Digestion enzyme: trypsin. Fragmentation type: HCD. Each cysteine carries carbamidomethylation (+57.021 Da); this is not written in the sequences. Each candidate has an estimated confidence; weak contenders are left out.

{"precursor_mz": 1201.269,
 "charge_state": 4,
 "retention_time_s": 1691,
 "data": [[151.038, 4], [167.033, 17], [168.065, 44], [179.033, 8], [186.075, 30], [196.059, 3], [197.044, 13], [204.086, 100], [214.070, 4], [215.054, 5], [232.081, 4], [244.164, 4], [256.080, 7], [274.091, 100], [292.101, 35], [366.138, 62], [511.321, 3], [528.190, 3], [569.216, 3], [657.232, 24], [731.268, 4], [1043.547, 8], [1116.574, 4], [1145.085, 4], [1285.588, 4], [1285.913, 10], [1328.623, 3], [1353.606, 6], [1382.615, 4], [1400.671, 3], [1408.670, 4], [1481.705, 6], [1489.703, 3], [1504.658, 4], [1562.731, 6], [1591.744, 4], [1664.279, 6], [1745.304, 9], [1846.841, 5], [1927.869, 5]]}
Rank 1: not identified
Precursor neutral mass: 4801.047 Da